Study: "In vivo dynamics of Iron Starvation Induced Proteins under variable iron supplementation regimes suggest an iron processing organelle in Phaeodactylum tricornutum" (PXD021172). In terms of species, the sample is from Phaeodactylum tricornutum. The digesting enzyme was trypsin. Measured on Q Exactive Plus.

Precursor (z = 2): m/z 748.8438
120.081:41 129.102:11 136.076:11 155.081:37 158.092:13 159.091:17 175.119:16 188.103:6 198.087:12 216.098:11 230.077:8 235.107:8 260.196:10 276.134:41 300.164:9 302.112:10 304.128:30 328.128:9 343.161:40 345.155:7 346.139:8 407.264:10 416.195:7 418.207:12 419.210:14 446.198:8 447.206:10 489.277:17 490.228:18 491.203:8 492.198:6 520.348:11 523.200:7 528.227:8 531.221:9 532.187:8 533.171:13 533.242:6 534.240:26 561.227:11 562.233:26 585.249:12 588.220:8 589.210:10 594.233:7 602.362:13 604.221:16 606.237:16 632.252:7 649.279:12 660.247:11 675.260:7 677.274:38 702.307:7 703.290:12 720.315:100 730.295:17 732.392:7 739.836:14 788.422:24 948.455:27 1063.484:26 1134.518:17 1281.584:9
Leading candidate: QSFADC[Carbamidomethyl]GEISQVR
Match confidence: 99%
Modified residues: carbamidomethylation on C6
Formula: C61H97N19O23S
Monoisotopic mass: 1495.6725 Da
Mass error: +0.3 ppm
Intensity explained: 28%
Bonds covered: 8 of 12
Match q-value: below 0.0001
Source protein: RRM domain-containing protein (PTTT1_LOCUS30152, A0A8J9X591)
Order taken from the database: Q1-S2, G7-E8, S10-V12
Annotated peaks:
120.081 41 imm F
129.102 11 ?
136.076 11 ?
155.081 37 ?
158.092 13 y1-NH3
159.091 17 ?
175.119 16 y1
188.103 6 a2
198.087 12 b2-H2O
216.098 11 b2
230.077 8 ?
235.107 8 ?
260.196 10 ?
276.134 41 ?
300.164 9 ?
302.112 10 ?
304.128 30 ?
328.128 9 ?
343.161 40 ?
345.155 7 b3-H2O
346.139 8 b3-NH3
407.264 10 ?
416.195 7 b4-H2O
418.207 12 ?
419.210 14 ?
446.198 8 ?
447.206 10 ?
489.277 17 y4
490.228 18 ?
491.203 8 ?
492.198 6 ?
520.348 11 ?
523.200 7 ?
528.227 8 ?
531.221 9 b5-H2O
532.187 8 ?
533.171 13 ?
533.242 6 ?
534.240 26 ?
561.227 11 ?
562.233 26 ?
585.249 12 ?
588.220 8 ?
589.210 10 ?
594.233 7 ?
602.362 13 y5
604.221 16 ?
606.237 16 ?
632.252 7 ?
649.279 12 ?
660.247 11 ?
675.260 7 ?
677.274 38 ?
702.307 7 ?
703.290 12 ?
720.315 100 ?
730.295 17 ?
732.392 7 ?
739.836 14 precursor-H2O^2
788.422 24 y7
948.455 27 y8
1063.484 26 y9
1134.518 17 y10
1281.584 9 y11